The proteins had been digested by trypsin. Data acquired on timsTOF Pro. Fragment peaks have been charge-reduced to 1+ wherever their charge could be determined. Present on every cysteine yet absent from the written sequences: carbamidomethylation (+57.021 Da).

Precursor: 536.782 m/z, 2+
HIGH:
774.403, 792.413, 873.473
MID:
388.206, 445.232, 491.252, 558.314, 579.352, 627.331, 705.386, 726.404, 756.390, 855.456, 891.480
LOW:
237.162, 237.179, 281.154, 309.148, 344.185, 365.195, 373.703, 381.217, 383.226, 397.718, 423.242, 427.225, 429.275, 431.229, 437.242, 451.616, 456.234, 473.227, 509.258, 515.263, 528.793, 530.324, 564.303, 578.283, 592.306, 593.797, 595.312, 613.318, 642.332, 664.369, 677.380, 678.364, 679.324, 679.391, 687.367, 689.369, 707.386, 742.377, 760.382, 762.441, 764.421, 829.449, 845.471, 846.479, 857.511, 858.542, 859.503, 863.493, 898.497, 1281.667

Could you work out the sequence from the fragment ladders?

For precursor m/z 536.782 and charge 2+: neutral mass 1071.549 Da.

Beginning at a proton (1.007), read the b ions from the N-terminus:
b? 429.275: +428.268 = a gap (residues unknown)
b? 558.314: +129.039 = E
b? 705.386: +147.072 = F
b? 792.413: +87.027 = S
b? 891.480: +99.067 = V
The last b ion falls 163.07 short of MH+ minus water, which corresponds to Y

Putting the steps together: {428.268}EFSVY. This is not a full sequence.

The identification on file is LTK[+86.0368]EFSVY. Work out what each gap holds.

LTK[+86.0368] weighs 428.263, for the gap of 428.268.
Whole peptide: calculated 1071.549 Da, measured 1071.549.

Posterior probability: 90%
Annotation: {"281.154": "y2", "344.185": "b5-18^2", "429.275": "b3", "437.242": "b7-18^2", "445.232": "int(TK[+86.0368]E)", "491.252": "int(K[+86.0368]EF)", "530.324": "a4", "558.314": "b4", "578.283": "int(K[+86.0368]EFS)", "687.367": "b5-18", "705.386": "b5", "764.421": "a6", "774.403": "b6-18", "792.413": "b6", "863.493": "a7", "873.473": "b7-18", "891.480": "b7"}